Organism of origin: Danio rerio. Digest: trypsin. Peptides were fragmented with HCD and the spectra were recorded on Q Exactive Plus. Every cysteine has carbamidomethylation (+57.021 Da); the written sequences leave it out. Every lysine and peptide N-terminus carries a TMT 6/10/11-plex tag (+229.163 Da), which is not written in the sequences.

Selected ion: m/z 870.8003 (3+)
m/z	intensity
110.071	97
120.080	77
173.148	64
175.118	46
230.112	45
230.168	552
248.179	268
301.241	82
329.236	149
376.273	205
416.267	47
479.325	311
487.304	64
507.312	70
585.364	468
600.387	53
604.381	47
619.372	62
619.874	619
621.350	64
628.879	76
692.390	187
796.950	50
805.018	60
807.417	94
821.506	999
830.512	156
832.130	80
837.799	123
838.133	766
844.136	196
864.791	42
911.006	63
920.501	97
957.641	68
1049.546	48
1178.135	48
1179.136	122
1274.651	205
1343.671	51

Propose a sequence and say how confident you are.
VSALKPDS[+79.9663]PQELDANMK
Conf.: confident
Also possible: none

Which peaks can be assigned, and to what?
ion	m/z
y1	376.273
y2	507.312
y3	621.350
y4	692.390
y5	807.417
y6	920.501
y7	1049.546
y9	1274.651
b1	329.236
b2	416.267
b3	487.304
b4	600.387
b5	957.641
b5++	479.325
b7++	585.364
y10-H3PO4	1343.671
b8-H3PO4++	619.874
b11-H3PO4++	796.950
b13-H3PO4++	911.006
a1	301.241
parent-H3PO4+++	838.133
parent-H2O+++	864.791
intact tag	230.168